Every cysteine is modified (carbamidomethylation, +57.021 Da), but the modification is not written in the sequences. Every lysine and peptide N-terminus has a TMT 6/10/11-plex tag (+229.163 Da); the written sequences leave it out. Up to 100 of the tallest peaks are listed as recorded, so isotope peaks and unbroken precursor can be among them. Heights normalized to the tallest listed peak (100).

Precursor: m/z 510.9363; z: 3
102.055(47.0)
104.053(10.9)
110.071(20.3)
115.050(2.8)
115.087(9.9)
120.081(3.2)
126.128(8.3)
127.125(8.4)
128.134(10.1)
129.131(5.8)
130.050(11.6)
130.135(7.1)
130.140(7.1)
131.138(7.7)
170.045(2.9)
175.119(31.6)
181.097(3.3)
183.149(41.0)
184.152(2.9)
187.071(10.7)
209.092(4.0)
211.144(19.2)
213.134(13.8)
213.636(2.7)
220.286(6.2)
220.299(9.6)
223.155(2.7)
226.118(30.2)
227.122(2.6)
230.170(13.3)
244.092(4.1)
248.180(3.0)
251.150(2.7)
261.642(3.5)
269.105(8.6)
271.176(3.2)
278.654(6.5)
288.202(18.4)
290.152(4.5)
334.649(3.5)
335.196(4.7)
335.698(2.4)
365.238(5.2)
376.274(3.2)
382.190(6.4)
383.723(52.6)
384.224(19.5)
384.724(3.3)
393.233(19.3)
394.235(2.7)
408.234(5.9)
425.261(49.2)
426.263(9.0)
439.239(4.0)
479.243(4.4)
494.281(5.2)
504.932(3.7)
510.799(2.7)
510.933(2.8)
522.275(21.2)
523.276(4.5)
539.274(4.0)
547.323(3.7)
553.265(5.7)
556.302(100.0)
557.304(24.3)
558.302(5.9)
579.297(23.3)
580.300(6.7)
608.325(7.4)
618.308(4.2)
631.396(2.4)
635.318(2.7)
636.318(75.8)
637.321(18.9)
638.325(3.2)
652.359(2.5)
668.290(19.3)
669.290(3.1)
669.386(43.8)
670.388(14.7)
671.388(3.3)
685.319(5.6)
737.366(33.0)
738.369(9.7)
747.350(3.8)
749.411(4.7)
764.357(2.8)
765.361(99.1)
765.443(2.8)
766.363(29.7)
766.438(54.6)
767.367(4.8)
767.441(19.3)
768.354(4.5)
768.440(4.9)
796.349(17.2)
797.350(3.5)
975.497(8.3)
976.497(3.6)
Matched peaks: 175.119 (y(1)+ +R), 288.202 (y(2)+ +I), 425.261 (y(3)+ +H), 213.134 (y(3)++), 556.302 (y(4)+ +M), 278.654 (y(4)++), 669.386 (y(5)+ +L), 335.196 (y(5)++), 766.438 (y(6)+ +P), 383.723 (y(6)++), 393.233 (b(1)+ +Y), 522.275 (b(2)+ +E), 579.297 (b(3)+ +G), 636.318 (b(4)+ +G), 765.361 (b(5)+ +E), 975.497 (b(7)+ +PL), 271.176 (y(2)-NH3+), 408.234 (y(3)-NH3+), 539.274 (y(4)-NH3+), 652.359 (y(5)-NH3+), 749.411 (y(6)-NH3+), 439.239 (y(7)-H2O++), 618.308 (b(4)-H2O+), 747.350 (b(5)-H2O+), 365.238 (a(1)+), 494.281 (a(2)+), 608.325 (a(4)+), 737.366 (a(5)+), 504.932 (precursor-H2O+++), 510.933 (precursor+++), 115.050 (GG internal), 183.149 (PL-CO internal), 187.071 (EG internal), 211.144 (PL internal), 223.155 (HI-CO internal), 244.092 (EGG internal), 251.150 (HI internal), 269.105 (MH internal), 382.190 (LMH internal), 479.243 (PLMH internal), 102.055 (E immonium), 104.053 (M immonium), 110.071 (H immonium), 230.170 (tag ion), 126.128 (reporter ion), 127.125 (reporter ion), 128.134 (reporter ion), 129.131 (reporter ion), 130.135 (reporter ion), 130.140 (reporter ion), 131.138 (reporter ion), 184.152 (PL-CO internal 13C), 213.636 (y(3)++ 13C), 335.698 (y(5)++ 13C), 384.224 (y(6)++ 13C), 384.724 (y(6)++ 13C2), 394.235 (b(1)+ 13C), 426.263 (y(3)+ 13C), 523.276 (b(2)+ 13C), 557.304 (y(4)+ 13C), 558.302 (y(4)+ 13C2), 580.300 (b(3)+ 13C), 637.321 (b(4)+ 13C), 638.325 (b(4)+ 13C2), 670.388 (y(5)+ 13C), 671.388 (y(5)+ 13C2), 738.369 (a(5)+ 13C), 766.363 (b(5)+ 13C), 767.367 (b(5)+ 13C2), 767.441 (y(6)+ 13C), 768.440 (y(6)+ 13C2), 976.497 (b(7)+ 13C)
Suggested sequence: YEGGEPLMHIR (0.99)
Formula: C65[13C]4H108N17[15N]O19S
Mass error: +0.5 ppm
Matched intensity: 87%
Source protein: Nicotinate phosphoribosyltransferase (DQK91_17175, A0A6P1ZCP4)
Position in protein: 80-90
Measured neutral mass: 1529.787 Da

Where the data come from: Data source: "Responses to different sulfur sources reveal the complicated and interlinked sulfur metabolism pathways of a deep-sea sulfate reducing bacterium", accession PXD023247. Species sampled: Oceanidesulfovibrio marinus. Sample conditions: run type: fraction series; strain: CS1; material: cells. The protein sample was treated with trypsin for digestion. Measured on Q Exactive Plus (HCD).